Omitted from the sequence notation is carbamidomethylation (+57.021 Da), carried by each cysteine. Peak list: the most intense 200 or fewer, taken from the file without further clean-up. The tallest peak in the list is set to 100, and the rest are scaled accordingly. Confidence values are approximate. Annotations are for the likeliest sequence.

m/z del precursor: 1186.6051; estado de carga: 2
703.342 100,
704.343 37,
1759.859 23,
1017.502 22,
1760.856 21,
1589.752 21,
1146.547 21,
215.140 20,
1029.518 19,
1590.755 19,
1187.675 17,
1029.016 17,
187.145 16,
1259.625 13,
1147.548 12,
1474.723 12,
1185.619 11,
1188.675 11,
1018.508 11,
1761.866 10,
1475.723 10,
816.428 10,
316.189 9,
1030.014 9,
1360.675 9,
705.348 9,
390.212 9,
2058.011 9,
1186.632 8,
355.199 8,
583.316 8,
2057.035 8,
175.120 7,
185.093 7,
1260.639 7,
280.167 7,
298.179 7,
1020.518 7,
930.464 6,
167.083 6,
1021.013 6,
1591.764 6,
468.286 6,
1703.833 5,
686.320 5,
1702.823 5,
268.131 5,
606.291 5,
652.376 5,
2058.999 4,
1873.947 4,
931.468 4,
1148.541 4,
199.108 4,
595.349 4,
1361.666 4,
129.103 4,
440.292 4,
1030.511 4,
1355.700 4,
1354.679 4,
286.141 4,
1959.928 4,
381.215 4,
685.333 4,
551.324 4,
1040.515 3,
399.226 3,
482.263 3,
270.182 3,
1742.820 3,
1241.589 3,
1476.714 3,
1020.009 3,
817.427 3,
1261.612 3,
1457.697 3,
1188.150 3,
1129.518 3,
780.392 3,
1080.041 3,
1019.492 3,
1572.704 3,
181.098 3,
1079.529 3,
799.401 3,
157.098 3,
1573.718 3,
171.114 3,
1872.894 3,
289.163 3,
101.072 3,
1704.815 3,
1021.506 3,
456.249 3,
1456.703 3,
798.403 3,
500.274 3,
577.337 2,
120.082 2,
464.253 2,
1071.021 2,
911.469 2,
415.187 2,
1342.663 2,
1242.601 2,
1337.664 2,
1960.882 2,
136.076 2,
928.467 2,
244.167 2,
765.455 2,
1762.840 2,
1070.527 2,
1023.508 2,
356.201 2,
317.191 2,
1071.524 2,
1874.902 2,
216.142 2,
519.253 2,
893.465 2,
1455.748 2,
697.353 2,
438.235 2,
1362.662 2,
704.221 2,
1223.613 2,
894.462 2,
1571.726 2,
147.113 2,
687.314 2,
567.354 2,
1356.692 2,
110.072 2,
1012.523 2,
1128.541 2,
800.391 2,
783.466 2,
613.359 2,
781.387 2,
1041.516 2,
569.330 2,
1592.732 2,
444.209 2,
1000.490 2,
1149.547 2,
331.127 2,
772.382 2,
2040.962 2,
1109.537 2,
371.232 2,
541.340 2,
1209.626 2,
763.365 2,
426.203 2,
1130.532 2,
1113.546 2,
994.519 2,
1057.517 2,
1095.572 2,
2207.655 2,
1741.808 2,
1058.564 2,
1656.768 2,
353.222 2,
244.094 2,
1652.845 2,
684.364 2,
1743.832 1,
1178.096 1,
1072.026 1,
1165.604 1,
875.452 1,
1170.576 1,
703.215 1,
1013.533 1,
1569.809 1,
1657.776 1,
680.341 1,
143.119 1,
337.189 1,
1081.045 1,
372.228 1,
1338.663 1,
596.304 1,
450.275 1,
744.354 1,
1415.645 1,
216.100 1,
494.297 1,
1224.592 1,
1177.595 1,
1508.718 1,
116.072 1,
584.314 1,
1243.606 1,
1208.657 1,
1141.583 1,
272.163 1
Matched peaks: 143.119 (int(LG-CO)), 157.098 (int(PS-CO)), 167.083 (int(PS-H2O)), 171.114 (int(LG)), 175.120 (y1), 181.098 (int(TP-H2O)), 185.093 (int(PS)), 187.145 (a2), 199.108 (int(TP)), 215.140 (b2), 216.100 (int(NT)), 216.142 (b2 isotope), 268.131 (int(TPS-H2O)), 286.141 (int(TPS)), 289.163 (y2), 298.179 (b3-H2O), 316.189 (b3), 317.191 (b3 isotope), 331.127 (int(N[+0.9840]NT)), 355.199 (int(PSLG)), 356.201 (int(PSLG) isotope), 371.232 (int(SLGI)), 390.212 (y3), 399.226 (int(LTPS)), 415.187 (int(PSET)), 444.209 (int(IN[+0.9840]NT)), 468.286 (int(PSLGI)), 482.263 (b5-H2O), 500.274 (b5), 519.253 (y4), 595.349 (b6-H2O), 606.291 (y5), 613.359 (b6), 652.376 (b7-H2O), 685.333 (y6-H2O), 686.320 (y6-NH3), 703.342 (y6), 704.343 (y6 isotope), 705.348 (y6 2nd isotope), 765.455 (b8-H2O), 783.466 (b8), 798.403 (y7-H2O), 799.401 (y7-NH3), 816.428 (y7), 817.427 (y7 isotope), 928.467 (y17-NH3^2), 930.464 (y8), 931.468 (y8 isotope), 994.519 (b10-H2O), 1000.490 (y9-NH3), 1012.523 (b10), 1013.533 (b10 isotope), 1017.502 (y9), 1018.508 (y9 isotope), 1020.009 (y19-H2O^2), 1020.518 (y19-NH3^2), 1021.013 (y19-NH3^2 isotope), 1021.506 (y19-NH3^2 2nd isotope), 1029.016 (y19^2), 1029.518 (y19^2 isotope), 1030.014 (y19^2 2nd isotope), 1030.511 (y19^2 3rd isotope), 1070.527 (y20-H2O^2), 1071.021 (y20-H2O^2 isotope), 1071.524 (y20-H2O^2 2nd isotope), 1072.026 (y20-H2O^2 3rd isotope), 1079.529 (y20^2), 1095.572 (b11-H2O), 1128.541 (y10-H2O), 1129.518 (y10-NH3), 1146.547 (y10), 1147.548 (y10 isotope), 1177.595 (prec-H2O^2), 1178.096 (prec-H2O^2 isotope), 1208.657 (b12-H2O), 1209.626 (b12-NH3), 1259.625 (y11), 1260.639 (y11 isotope), 1342.663 (y12-H2O), 1355.700 (b13), 1356.692 (b13 isotope), 1360.675 (y12), 1361.666 (y12 isotope), 1362.662 (y12 2nd isotope), 1456.703 (y13-H2O), 1457.697 (y13-NH3), 1474.723 (y13), 1475.723 (y13 isotope), 1476.714 (y13 2nd isotope), 1571.726 (y14-H2O), 1572.704 (y14-NH3), 1573.718 (y14-NH3 isotope), 1589.752 (y14), 1590.755 (y14 isotope), 1591.764 (y14 2nd isotope), 1652.845 (b16-NH3), 1702.823 (y15), 1703.833 (y15 isotope), 1742.820 (y16-NH3), 1743.832 (y16-NH3 isotope), 1759.859 (y16), 1760.856 (y16 isotope), 1761.866 (y16 2nd isotope), 2057.035 (y19)
Proposed peptide: TLTPSLGIN[+0.9840]NTIESNIPSETNR - 0.98
Mods: deamidation on N9
Molecular formula: C99H166N28O39
Mass error: +3.8 ppm
Matched intensity: 74%
Bonds covered: 19 of 21
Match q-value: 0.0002

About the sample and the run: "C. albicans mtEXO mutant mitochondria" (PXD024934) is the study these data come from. The specimen is from Candida albicans. Conditions of this sample: material: isolated mitochondria; extract: FASP trypsin digest. Digestion was done with trypsin. MS2 spectra: HCD, acquired on LTQ Orbitrap Elite.